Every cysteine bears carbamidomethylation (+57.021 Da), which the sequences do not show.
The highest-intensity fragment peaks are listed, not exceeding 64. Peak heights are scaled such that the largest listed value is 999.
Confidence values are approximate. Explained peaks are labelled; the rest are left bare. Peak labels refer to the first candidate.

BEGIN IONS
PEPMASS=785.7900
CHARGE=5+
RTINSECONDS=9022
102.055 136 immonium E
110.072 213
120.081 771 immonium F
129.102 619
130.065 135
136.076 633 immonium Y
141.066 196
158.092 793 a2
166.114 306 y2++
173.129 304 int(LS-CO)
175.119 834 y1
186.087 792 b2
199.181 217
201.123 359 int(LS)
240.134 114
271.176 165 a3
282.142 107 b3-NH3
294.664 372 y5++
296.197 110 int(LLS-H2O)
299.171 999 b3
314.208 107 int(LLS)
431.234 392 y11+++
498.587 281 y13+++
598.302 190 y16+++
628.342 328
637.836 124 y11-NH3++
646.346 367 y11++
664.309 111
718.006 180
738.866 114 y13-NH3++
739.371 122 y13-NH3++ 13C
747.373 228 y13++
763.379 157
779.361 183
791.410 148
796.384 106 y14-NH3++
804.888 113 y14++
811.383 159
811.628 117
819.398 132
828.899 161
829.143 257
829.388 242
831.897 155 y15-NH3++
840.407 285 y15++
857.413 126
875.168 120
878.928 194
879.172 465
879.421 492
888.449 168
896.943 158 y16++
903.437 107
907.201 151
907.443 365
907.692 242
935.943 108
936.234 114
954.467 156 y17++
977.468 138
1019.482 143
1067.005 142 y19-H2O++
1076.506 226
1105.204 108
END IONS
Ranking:
  NALLSLAKGDRSEDFGVNEDLADSDARALYEAGERR via the M+1 peak - 0.65
  NALLSLAKGDRSEDFGVN[Deamidated]EDLADSDARALYEAGERR - 0.20
Protein's organism: Homo sapiens; Neutral mass: 3923.914 Da (M+1 peak)

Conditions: Biological source: Homo sapiens. Sample details: material: peripheral blood mononuclear cells; treatment: inflammatory stimulation; extract: cytoplasmic protein fraction; method: Q Exactive, shotgun LC-MS/MS. Protease used: trypsin. Fragmentation mode: HCD.